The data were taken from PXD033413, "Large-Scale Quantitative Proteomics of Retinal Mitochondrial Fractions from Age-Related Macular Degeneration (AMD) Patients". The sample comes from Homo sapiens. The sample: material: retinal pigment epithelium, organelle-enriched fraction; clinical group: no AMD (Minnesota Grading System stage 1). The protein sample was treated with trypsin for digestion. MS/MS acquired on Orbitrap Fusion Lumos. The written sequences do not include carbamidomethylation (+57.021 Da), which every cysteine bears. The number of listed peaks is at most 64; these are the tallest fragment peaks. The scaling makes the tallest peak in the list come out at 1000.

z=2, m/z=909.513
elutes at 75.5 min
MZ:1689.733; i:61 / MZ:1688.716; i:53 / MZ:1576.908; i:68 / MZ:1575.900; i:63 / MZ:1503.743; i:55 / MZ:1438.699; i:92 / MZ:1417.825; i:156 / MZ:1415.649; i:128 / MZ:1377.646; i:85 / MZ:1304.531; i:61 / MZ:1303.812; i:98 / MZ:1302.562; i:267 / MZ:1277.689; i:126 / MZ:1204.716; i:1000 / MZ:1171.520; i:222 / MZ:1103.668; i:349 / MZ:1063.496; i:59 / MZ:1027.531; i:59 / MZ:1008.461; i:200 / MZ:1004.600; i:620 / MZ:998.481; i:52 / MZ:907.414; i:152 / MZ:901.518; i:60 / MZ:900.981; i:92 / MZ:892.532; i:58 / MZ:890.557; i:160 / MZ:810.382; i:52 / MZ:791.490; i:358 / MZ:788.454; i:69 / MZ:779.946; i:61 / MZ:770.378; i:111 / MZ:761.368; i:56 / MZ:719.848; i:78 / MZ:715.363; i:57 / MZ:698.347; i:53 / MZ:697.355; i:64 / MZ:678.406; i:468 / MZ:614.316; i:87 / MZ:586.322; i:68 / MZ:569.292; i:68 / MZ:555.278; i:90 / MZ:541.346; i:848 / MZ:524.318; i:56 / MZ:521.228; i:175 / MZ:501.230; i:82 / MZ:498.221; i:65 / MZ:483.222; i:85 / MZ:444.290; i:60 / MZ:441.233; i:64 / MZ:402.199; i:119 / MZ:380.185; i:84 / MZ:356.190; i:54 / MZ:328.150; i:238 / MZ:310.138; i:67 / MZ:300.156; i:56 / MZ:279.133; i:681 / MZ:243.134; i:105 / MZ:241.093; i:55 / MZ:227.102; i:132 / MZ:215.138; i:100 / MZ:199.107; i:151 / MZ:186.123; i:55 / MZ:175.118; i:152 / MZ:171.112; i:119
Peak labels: 175.118 y1 +R | 444.290 y4 +GIV | 541.346 y5 +P | 678.406 y6 +H | 791.490 y7 +L | 890.557 y8 +V | 1004.600 y9 +N | 1103.668 y10 +V | 1204.716 y11 +T | 1417.825 y13 +NV | 1575.900 y15 +GT | 788.454 y15 2+ | 243.134 b2 +LE | 300.156 b3 +G | 614.316 b6 +TNV | 715.363 b7 +T | 1027.531 b10 +VNV | 1277.689 b12 +LH | 524.318 y5-NH3 | 779.946 y15-NH3 2+ | 498.221 b5-NH3 | 697.355 b7-H2O | 215.138 a2 | 586.322 a6 | 171.112 GI internal | 1576.908 y15 isotope
Candidates: {"LEGTNVTVNVLHPGIVR": 0.99}
Modifications: none
Elemental formula: C80H136N24O24
Monoisotopic mass: 1817.0159 Da
Matched intensity: 55%
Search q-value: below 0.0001
Species: Homo sapiens
Precursor neutral mass: 1817.011 Da